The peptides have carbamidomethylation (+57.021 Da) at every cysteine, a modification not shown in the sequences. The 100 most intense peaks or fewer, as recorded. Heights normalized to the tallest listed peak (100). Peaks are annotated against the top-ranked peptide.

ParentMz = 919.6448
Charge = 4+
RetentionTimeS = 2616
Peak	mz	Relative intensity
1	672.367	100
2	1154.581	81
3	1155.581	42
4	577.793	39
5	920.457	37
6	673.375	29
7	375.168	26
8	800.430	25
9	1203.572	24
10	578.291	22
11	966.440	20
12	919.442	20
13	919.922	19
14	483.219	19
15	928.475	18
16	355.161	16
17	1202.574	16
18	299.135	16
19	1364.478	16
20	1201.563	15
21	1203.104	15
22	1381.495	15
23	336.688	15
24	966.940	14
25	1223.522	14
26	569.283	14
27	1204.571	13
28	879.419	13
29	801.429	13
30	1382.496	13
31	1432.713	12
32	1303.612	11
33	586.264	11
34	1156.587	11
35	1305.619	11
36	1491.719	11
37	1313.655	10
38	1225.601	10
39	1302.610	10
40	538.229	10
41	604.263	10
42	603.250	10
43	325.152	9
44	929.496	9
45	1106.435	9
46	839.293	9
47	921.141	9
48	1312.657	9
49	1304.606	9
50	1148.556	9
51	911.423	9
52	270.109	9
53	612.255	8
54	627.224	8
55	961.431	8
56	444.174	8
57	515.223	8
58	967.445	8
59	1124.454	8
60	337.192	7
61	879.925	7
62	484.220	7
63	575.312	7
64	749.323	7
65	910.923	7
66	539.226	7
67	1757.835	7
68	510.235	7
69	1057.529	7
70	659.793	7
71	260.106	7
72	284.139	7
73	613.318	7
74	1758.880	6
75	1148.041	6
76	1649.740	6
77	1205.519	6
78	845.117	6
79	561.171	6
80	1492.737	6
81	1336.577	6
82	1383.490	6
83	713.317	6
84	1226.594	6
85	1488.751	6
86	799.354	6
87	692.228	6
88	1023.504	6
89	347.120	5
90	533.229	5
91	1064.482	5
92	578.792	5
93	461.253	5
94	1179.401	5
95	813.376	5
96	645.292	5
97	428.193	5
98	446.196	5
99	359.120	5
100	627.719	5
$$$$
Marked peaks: 575.31 y5, 672.37 y6, 336.69 y6(2+), 800.43 y7, 928.48 y8, 1057.53 y9, 1154.58 y10, 577.79 y10(2+), 1225.60 y11, 613.32 y11(2+), 1312.66 y12, 1757.84 y16, 879.42 y16(2+), 1148.04 y20(2+), 270.11 b3, 561.17 b5, 692.23 b6, 839.29 b7, 1381.50 b13, 569.28 y10-NH3(2+), 1203.57 y22-NH3(2+), 1179.40 b10-NH3, 1364.48 b13-NH3, 299.14 int PNS, 355.16 int PEQ, 375.17 int PNY, 483.22 int PEQQ, 538.23 int PNYY, 749.32 int PNYYPN, 337.19 y6(2+) isotope, 484.22 int PEQQ isotope, 578.29 y10(2+) isotope, 578.79 y10(2+) 2nd isotope, 673.38 y6 isotope, 801.43 y7 isotope, 879.93 y16(2+) isotope, 1155.58 y10 isotope, 1156.59 y10 2nd isotope, 1226.59 y11 isotope, 1313.66 y12 isotope, 1382.50 b13 isotope, 1383.49 b13 2nd isotope
Top candidate: DGPMCMFDNQGGAPNYYPNSFSAPEQQPSALER (confidence 90%)
Theoretical neutral mass: 3674.5501 Da
Explained intensity: 57%
Cleavages seen: 14 of 32
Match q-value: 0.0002
From protein: Catalase (CAT, F7D854)
Position in protein: 425-457
Order taken from the database: D1-P3, M4-C5, D8-A13, P14-Y17, P18-F21, S29-R33

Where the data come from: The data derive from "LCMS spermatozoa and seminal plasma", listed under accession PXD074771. The sample is from Equus caballus. Paired proteomic comparison of seminal plasma and spermatozoa fractions obtained from the same ejaculates of adult stallions. The aim is to compare abundance-based functional specialization between the two semen compartments. The sample: material: spermatozoa (semen pellet). Digestion protease: trypsin. Instrument and fragmentation method: Q Exactive HF, HCD.